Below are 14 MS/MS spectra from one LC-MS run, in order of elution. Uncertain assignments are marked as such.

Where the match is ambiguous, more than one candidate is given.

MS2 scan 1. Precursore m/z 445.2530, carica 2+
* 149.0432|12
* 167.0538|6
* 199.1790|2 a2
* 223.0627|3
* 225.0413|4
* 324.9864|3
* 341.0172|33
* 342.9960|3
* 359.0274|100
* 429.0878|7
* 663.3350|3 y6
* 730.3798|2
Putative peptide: LLNTSDVK [0.60]; else something unlisted [0.40]
Precursor neutral mass: 888.491 Da

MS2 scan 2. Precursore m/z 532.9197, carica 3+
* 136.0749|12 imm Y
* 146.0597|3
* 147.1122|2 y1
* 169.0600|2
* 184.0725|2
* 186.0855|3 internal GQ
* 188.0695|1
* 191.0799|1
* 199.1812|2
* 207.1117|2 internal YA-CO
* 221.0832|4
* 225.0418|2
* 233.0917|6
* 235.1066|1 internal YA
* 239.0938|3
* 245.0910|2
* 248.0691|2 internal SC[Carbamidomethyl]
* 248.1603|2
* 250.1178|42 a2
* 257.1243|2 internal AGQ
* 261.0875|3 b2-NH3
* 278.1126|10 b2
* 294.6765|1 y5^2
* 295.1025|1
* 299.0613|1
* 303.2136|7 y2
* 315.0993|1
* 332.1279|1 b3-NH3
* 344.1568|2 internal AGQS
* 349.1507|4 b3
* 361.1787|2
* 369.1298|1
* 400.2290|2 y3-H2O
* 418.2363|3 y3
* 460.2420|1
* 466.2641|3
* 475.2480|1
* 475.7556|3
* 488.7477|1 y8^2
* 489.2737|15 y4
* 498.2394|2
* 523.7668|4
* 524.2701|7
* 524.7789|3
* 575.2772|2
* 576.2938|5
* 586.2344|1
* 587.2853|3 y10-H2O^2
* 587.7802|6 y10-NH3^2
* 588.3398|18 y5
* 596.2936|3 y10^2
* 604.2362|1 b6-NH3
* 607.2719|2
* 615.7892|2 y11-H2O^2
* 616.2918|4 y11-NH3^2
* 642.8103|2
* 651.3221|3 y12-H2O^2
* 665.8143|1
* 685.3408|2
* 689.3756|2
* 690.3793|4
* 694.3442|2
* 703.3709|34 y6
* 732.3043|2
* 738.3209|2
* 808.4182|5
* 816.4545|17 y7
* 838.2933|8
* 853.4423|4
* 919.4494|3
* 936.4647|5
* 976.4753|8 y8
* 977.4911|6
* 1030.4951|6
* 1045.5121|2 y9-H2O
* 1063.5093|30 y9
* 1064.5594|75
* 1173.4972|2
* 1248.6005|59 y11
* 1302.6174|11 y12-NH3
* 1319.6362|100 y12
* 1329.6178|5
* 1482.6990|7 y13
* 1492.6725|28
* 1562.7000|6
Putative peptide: NYAGQSC[Carbamidomethyl]IDVADRK [0.99]
Mods: carbamidomethylation on C7; Precursor neutral mass: 1595.737 Da

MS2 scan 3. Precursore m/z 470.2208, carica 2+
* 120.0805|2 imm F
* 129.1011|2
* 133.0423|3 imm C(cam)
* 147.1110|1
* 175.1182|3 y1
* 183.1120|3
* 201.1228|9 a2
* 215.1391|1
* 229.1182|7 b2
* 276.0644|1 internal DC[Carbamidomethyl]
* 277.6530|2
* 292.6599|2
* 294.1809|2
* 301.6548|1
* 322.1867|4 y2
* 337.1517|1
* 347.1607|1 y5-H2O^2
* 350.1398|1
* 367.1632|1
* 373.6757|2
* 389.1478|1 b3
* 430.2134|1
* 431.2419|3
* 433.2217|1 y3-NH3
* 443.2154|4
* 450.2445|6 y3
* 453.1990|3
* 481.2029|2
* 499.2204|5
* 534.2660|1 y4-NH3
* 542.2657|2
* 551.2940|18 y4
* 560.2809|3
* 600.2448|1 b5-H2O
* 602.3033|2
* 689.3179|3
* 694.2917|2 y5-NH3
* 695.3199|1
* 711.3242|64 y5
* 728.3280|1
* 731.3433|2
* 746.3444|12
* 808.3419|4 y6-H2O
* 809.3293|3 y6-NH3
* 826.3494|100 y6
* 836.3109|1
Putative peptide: IDC[Carbamidomethyl]TQFR [0.99]
Mods: carbamidomethylation on C3; Precursor neutral mass: 938.427 Da

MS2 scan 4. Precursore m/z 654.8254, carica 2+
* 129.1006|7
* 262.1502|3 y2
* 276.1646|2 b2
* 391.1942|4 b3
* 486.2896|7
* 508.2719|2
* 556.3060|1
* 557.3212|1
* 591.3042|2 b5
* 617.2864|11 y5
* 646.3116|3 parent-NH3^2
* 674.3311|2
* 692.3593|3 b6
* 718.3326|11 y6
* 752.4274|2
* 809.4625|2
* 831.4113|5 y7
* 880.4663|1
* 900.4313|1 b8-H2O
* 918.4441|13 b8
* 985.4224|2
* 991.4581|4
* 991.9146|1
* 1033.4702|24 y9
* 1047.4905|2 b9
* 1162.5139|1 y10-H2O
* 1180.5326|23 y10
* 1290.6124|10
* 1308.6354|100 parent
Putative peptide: KFDSLTPEESR [0.99]
Mods: none; Precursor neutral mass: 1307.636 Da

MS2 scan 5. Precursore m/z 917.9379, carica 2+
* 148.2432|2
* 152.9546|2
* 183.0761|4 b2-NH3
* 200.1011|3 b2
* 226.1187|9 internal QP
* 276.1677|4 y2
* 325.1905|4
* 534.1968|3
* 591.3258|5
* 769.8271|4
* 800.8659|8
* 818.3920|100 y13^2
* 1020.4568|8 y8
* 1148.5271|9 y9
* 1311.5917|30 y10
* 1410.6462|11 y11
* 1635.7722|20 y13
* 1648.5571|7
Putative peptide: AQPQVYQEHYSVETR [0.90]
Mods: none; Precursor neutral mass: 1833.861 Da

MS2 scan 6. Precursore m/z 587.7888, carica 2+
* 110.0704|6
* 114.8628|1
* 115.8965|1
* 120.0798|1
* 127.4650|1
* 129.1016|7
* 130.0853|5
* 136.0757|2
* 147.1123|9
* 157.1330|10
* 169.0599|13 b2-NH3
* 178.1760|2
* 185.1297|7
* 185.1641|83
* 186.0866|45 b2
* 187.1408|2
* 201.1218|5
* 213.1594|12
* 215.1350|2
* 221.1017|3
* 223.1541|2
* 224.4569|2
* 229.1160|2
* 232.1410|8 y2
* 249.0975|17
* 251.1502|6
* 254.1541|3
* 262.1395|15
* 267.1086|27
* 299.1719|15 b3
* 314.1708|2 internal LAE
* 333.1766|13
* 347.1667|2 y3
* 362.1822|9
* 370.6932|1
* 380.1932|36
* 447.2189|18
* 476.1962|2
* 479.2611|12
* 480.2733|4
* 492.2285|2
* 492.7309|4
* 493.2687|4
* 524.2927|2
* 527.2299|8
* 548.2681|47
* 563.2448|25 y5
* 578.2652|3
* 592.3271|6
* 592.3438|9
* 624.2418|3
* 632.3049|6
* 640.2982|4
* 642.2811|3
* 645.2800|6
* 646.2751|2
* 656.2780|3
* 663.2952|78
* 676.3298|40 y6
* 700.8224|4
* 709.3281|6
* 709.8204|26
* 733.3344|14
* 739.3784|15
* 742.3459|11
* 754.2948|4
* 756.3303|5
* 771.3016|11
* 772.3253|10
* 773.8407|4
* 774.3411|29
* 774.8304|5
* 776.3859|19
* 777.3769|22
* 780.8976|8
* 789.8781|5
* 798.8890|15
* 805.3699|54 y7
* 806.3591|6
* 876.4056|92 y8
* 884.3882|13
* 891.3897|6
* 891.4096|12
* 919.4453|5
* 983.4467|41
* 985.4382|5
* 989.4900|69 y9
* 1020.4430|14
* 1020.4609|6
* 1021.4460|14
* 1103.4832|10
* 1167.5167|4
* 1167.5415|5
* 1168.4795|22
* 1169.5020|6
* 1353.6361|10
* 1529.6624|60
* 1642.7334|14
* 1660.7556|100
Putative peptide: GQLAELSEDGR [0.99]
Mods: none; Precursor neutral mass: 1173.563 Da

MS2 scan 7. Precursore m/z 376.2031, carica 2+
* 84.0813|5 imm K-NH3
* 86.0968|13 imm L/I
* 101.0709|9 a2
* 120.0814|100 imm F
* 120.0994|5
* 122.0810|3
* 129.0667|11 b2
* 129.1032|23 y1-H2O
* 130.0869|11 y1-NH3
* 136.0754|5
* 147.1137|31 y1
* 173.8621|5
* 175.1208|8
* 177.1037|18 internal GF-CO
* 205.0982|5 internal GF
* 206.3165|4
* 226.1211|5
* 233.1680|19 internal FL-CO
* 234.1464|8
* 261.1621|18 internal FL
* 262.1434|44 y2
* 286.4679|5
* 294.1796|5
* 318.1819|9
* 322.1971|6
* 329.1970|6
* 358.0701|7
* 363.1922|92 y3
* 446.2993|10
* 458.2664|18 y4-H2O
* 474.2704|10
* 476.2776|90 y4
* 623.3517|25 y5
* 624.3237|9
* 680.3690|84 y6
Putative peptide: AGFLTDK [0.99]
Mods: none; Precursor neutral mass: 750.392 Da

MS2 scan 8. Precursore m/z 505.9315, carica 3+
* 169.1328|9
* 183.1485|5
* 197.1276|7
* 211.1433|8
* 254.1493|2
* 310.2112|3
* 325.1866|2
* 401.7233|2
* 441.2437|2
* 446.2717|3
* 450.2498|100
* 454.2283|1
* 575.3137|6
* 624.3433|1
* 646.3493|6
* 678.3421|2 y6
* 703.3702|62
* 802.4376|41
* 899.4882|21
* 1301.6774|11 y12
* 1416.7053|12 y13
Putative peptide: VDGLRPAEPGEFTK [0.60]; else something unlisted [0.40]
Precursor neutral mass: 1514.773 Da
Another precursor seems to contribute: IPVGAETLGR/2 at m/z 506.79, with 211.1433 is b2, 310.2112 is b3, 446.2717 is y4, 575.3137 is y5, 646.3493 is y6, 703.3702 is y7, 802.4376 is y8, 899.4882 is y9

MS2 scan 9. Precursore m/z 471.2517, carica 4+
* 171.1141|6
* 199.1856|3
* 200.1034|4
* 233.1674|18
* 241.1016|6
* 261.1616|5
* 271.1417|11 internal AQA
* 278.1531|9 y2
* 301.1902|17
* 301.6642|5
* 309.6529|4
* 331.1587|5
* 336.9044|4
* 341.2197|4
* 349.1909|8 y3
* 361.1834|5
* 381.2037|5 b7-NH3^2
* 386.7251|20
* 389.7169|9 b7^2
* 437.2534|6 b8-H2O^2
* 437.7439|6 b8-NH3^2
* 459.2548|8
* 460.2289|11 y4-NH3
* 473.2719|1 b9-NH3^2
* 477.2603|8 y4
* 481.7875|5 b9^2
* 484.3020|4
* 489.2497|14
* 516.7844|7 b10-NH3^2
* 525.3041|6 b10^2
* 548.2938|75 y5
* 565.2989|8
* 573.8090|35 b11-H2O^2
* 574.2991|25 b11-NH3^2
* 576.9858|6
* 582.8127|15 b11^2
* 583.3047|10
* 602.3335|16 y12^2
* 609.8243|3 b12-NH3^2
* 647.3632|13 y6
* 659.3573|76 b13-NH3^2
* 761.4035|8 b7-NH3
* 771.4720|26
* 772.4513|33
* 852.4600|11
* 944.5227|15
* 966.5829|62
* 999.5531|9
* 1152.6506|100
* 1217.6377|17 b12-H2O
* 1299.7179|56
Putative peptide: QLKDHGVIASDAVAQAMK [0.90]
Mods: none; Precursor neutral mass: 1880.978 Da

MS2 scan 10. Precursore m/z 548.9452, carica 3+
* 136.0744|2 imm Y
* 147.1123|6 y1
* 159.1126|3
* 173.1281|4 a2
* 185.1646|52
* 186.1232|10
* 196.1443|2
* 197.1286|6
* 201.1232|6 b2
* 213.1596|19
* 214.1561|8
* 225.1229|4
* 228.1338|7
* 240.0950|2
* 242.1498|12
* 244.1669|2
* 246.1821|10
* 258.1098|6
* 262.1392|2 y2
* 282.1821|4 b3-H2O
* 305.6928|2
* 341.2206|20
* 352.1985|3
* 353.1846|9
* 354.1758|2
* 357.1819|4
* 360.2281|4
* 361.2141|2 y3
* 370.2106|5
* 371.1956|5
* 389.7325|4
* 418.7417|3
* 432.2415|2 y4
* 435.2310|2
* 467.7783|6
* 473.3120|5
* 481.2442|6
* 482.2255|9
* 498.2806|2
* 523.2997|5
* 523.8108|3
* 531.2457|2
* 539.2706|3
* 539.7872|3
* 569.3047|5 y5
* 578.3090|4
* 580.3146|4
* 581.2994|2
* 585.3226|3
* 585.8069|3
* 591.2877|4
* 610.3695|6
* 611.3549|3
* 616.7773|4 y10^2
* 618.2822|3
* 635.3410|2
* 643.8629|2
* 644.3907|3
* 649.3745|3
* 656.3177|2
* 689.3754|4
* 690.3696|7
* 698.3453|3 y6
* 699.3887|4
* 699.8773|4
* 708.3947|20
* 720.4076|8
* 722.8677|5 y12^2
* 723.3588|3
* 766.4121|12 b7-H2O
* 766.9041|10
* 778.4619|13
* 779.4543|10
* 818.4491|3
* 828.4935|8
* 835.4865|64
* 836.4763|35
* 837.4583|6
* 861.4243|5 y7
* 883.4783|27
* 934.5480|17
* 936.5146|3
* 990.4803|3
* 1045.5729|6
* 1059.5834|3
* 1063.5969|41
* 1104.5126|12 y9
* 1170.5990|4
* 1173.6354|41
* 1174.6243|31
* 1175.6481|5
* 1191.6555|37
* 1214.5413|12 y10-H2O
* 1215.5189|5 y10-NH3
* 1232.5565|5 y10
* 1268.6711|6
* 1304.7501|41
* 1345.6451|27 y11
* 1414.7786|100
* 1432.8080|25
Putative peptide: LSVLQNEYEHAVDK [0.90]
Mods: none; Precursor neutral mass: 1643.814 Da

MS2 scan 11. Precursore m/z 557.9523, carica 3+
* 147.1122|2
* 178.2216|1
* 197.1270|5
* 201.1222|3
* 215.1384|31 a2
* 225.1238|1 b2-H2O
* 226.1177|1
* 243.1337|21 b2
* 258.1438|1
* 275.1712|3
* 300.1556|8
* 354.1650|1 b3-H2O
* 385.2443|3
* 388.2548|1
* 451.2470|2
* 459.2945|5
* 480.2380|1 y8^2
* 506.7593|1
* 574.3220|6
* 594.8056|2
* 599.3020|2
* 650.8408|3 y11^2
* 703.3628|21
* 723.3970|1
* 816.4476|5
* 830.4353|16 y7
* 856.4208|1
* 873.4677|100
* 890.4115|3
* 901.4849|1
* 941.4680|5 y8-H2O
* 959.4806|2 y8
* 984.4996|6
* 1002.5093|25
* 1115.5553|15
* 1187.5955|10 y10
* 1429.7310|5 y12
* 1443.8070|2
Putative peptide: EIEIDIEPTDKVDR [0.90]
Mods: none; Precursor neutral mass: 1670.835 Da
Another precursor seems to contribute: LEGLEDALQK/2 at m/z 558.30, with 147.1122 is y1, 275.1712 is y2, 300.1556 is b3, 388.2548 is y3, 459.2945 is y4, 574.3220 is y5, 703.3628 is y6, 816.4476 is y7, 873.4677 is y8, 1002.5093 is y9

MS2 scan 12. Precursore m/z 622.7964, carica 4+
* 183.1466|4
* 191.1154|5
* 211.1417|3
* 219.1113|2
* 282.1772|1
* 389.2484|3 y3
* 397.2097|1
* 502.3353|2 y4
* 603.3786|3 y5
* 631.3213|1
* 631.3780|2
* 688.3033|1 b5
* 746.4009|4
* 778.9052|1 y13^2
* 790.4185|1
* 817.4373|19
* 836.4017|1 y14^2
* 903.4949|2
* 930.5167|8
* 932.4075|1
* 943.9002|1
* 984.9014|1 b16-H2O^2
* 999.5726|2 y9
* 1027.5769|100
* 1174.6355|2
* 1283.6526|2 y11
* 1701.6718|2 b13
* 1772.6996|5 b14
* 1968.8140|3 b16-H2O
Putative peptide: IRC[Carbamidomethyl]EEEDC[Carbamidomethyl]IM[Oxidation]HPDALTILTR [0.90]
Mods: carbamidomethylation on C3, carbamidomethylation on C8 and oxidation on M10; Precursor neutral mass: 2487.156 Da
Another precursor seems to contribute: AFPLADAQLTAK/2 at m/z 623.35, with 219.1113 is b2, 631.3780 is y6, 746.4009 is y7, 817.4373 is y8, 930.5167 is y9, 1027.5769 is y10, 1174.6355 is y11

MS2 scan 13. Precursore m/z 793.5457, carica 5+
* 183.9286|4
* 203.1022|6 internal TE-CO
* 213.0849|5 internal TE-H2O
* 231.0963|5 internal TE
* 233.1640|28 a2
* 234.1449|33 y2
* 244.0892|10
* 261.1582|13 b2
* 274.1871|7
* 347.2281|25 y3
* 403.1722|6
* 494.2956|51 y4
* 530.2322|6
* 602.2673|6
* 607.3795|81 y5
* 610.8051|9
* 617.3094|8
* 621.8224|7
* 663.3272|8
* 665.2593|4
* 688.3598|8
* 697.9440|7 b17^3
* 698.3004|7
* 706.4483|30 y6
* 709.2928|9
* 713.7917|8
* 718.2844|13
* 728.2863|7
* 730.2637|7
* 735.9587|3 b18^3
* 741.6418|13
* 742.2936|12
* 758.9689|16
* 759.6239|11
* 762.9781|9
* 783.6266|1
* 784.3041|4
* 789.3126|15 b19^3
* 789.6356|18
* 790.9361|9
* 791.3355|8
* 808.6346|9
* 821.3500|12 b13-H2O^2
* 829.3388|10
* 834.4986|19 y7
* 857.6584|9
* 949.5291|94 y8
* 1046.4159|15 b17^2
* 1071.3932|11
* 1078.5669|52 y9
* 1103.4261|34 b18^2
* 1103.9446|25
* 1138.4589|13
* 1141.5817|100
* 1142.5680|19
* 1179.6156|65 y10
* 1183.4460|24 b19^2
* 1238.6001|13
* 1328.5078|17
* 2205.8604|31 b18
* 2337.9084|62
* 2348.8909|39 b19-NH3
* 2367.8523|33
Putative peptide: FLM[Oxidation]EEHM[Oxidation]SELHKDDSDDNC[Carbamidomethyl]FGSQTEDQVLFLSK [0.90]
Mods: oxidation on M3, oxidation on M7 and carbamidomethylation on C19; Precursor neutral mass: 3962.692 Da

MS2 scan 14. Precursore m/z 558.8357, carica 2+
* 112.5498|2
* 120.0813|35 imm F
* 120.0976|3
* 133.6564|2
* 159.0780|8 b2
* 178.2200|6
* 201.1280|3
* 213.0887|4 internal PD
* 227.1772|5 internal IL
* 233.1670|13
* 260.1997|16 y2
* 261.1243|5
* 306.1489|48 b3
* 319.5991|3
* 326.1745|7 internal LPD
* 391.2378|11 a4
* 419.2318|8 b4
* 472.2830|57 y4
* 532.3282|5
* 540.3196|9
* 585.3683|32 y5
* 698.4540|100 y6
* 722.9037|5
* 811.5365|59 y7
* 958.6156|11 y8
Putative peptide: TGFILLPDLK [0.99]
Mods: none; Precursor neutral mass: 1115.657 Da

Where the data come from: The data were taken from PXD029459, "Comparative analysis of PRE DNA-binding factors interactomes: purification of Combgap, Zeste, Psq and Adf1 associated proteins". Organism(s): Drosophila melanogaster. Experimental condition: strain: S2 cells; material: nuclear extract; extract: immunoprecipitation eluate. Proteins were proteolysed with trypsin. The spectra were recorded on Orbitrap Fusion Lumos.